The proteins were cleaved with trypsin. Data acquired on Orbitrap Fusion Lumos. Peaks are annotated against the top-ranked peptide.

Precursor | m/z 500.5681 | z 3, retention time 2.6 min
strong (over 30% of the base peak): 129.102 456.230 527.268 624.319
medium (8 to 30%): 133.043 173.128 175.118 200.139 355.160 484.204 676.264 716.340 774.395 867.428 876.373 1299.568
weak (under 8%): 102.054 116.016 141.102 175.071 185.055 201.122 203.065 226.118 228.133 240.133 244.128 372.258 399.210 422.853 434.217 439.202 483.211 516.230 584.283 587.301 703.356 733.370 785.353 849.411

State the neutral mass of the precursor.
M = (m/z − 1.00728) × 3 = 1498.682 Da.

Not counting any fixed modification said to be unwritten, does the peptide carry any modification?
Yes. The peptide carries the following: carbamidomethylation on C7.

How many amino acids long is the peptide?
13 residues in total.

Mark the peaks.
{"175.118": "y1+ +R", "399.210": "y3+ +SH", "456.230": "y4+ +G", "527.268": "y5+ +A", "624.319": "y6+ +P", "1299.568": "y11+", "201.122": "b2+ +SL", "587.301": "b5+ +KEE", "716.340": "b6+ +E", "876.373": "b7+ +C(+57.02)", "439.202": "y4-NH3+", "173.128": "a2+", "226.118": "PAG internal", "516.230": "KEEE internal", "102.054": "E immonium", "133.043": "C(cam) immonium"}

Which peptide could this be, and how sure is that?
SLKEEEC(+57.02)PAGSHR (99%)

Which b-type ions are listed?
b2, b5, b6 and b7.

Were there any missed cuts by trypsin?
1; cleavage was missed after K3.

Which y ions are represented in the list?
y1, y3, y4, y5, y6 and y11.

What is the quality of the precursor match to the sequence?
The calculated value is m/z 500.5684, and the resulting error is -0.6 ppm.